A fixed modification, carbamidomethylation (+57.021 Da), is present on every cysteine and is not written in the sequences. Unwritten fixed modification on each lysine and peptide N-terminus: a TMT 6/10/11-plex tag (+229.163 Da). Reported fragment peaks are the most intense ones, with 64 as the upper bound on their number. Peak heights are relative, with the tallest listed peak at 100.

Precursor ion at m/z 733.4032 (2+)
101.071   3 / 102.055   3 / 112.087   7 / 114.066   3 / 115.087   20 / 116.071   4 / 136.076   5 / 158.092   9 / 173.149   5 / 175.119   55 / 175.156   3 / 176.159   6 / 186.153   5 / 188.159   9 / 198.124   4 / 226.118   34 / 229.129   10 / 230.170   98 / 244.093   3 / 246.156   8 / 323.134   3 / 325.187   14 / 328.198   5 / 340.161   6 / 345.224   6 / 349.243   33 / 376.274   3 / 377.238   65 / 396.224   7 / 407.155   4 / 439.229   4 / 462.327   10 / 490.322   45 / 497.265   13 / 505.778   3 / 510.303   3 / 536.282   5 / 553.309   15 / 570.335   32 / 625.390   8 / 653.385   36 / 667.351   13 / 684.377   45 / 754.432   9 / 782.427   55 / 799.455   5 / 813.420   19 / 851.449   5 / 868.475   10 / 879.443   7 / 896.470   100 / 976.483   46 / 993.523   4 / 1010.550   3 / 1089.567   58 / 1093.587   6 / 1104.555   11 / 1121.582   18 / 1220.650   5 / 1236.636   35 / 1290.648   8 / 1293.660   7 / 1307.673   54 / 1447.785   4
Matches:
1) FLYENPQVAR - confident, 99%
PTMs: only the fixed ones
Formula: C65[13C]4H105N16[15N]O18
Theoretical neutral mass: 1464.7928 Da
Error: -0.7 ppm
Intensity explained: 82%
Backbone bonds with an ion: 9 of 9
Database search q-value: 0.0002
Measured neutral mass: 1464.792 Da
Residues whose order the peaks leave open: none
Interpreted peaks: 896.470 b5 | 230.170 whole tag | 377.238 b1 | 1089.567 y9 | 782.427 b4 | 175.119 y1 | 976.483 y8 | 490.322 b2 | 684.377 y6 | 653.385 b3 | 226.118 PQ internal | 349.243 a1 | 570.335 y5 | 813.420 y7 | 1121.582 b7 | 553.309 y5-NH3 | 325.187 PQV internal | 667.351 y6-NH3 | 1104.555 b7-NH3 | 229.129 y2-NH3 | 462.327 a2 | 868.475 a5 | 754.432 a4 | 158.092 y1-NH3 | 246.156 y2 | 625.390 a3 | 112.087 imm. R-NH3 | 879.443 b5-NH3 | 396.224 PQVA internal | 345.224 y3 | 340.161 NPQ internal | 1093.587 a7 | 1220.650 b8 | 328.198 y3-NH3 | 136.076 imm. Y | 536.282 y9-H2O^2+ | 439.229 NPQV internal | 407.155 YEN internal | 198.124 PQ-CO internal | 993.523 b6 | 102.055 imm. E | 101.071 imm. Q | 244.093 EN internal

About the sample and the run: Origin (species): Staphylococcus aureus. Enzyme: trypsin. MS used: Q Exactive.